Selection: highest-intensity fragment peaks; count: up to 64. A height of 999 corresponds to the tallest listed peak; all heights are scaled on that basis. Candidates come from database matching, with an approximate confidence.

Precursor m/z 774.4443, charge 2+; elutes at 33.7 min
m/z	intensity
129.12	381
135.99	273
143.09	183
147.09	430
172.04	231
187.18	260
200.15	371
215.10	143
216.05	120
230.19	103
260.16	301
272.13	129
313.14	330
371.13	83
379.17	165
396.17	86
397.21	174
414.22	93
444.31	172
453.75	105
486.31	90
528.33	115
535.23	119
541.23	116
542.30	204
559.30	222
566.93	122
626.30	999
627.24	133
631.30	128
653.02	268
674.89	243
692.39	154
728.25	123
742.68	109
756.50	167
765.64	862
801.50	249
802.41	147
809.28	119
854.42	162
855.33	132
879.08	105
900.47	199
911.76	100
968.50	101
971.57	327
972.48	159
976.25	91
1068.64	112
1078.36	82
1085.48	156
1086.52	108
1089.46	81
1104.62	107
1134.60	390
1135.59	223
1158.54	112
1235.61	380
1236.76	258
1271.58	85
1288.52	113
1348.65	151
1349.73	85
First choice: QALTYAVNKDAIIK
ID confidence: confident
Modifications: none; Theoretical neutral mass: 1546.8719 Da; Error: +1.4 ppm; Matched intensity: 58%; Backbone bonds with an ion: 9 of 13; Measured neutral mass: 1546.874 Da
Interpreted peaks:
129.12	381	y1-H2O+
135.99	273	imm Y
143.09	183	?
147.09	430	y1+
172.04	231	a2+
187.18	260	?
200.15	371	b2+
215.10	143	?
216.05	120	?
230.19	103	?
260.16	301	y2+
272.13	129	?
313.14	330	b3+
371.13	83	?
379.17	165	?
396.17	86	b4-H2O+
397.21	174	b4-NH3+
414.22	93	b4+
444.31	172	y4+
453.75	105	?
486.31	90	?
528.33	115	?
535.23	119	?
541.23	116	?
542.30	204	y5-NH3+
559.30	222	y5+ or b5-H2O+
566.93	122	?
626.30	999	?
627.24	133	?
631.30	128	b6-NH3+
653.02	268	?
674.89	243	y12++
692.39	154	?
728.25	123	?
742.68	109	?
756.50	167	?
765.64	862	prec-H2O++
801.50	249	y7+
802.41	147	y7+ 13C
809.28	119	?
854.42	162	?
855.33	132	?
879.08	105	?
900.47	199	y8+
911.76	100	?
968.50	101	?
971.57	327	y9+
972.48	159	?
976.25	91	?
1068.64	112	?
1078.36	82	?
1085.48	156	?
1086.52	108	?
1089.46	81	?
1104.62	107	b10+
1134.60	390	y10+
1135.59	223	y10+ 13C
1158.54	112	b11-NH3+
1235.61	380	y11+
1236.76	258	y11+ 13C
1271.58	85	b12-NH3+
1288.52	113	b12+
1348.65	151	y12+
1349.73	85	y12+ 13C

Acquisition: Protease used: trypsin. MS/MS on Orbitrap Fusion, fragmentation by HCD. Low-resolution MS/MS; allow 0.5 m/z on fragment masses.